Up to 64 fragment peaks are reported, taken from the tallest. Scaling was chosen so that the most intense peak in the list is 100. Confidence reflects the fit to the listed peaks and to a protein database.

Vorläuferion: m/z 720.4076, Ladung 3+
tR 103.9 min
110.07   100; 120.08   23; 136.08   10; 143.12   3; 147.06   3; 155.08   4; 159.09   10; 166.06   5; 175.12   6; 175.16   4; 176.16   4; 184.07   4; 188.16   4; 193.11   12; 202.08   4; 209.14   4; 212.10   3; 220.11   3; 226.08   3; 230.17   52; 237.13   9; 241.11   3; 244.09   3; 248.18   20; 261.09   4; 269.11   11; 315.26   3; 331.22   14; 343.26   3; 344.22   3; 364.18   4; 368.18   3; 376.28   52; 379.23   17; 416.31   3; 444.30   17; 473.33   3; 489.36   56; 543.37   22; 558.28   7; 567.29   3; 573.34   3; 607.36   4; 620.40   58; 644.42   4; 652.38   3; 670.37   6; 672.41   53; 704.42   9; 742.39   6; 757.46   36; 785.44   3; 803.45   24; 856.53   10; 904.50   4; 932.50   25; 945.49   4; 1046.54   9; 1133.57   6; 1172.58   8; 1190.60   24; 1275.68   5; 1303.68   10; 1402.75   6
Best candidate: [TMT6plex]-TIVEMENSGLVHMLK[TMT6plex]
Assignment confidence: 99%
Mass error: +5.3 ppm
Intensity explained: 80%
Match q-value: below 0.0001
Protein: Cullin-3 (CUL3, Q13618)
Location: 275-289
Order not shown by the fragments: none
Annotated peaks:
ion	m/z
imm. H	110.07
y3	620.40
y2	489.36
b4	672.41
whole tag	230.17
y1	376.28
y4	757.46
b6	932.50
b5	803.45
b9	1190.60
b3	543.37
b2	444.30
y4²⁺	379.23
b1	331.22
int. HM	269.11
b10	1303.68
y5	856.53
int. VH	237.13
b7	1046.54
b9-H2O	1172.58
b8	1133.57
b11	1402.75
y10-NH3²⁺	670.37
a10	1275.68
a6	904.50
int. EM	261.09
a4	644.42
int. NS-H2O	184.07
int. VH-CO	209.14
int. NS	202.08
int. HM-CO	241.11
int. EN-H2O	226.08
int. VHM	368.18
a2	416.31
int. EN	244.09
b5-H2O	785.44

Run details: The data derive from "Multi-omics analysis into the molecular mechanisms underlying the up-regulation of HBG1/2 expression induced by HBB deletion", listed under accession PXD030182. Species sampled: Homo sapiens. The study asks how homozygous knockout of HBB in the human erythroid progenitor cell line HUDEP2 leads to up-regulation of HBG1/2 (fetal globin). Wild-type and HBB-knockout cells (three biological replicates each) were compared by ATAC-seq, RNA-seq, TMT-labelled proteomics and TiO2-enriched phosphoproteomics. Sample details: strain: HUDEP2; material: cells; mixed conditions: wild type and HBB knockout. The enzyme used for digestion was trypsin. Measured on LTQ Orbitrap (HCD).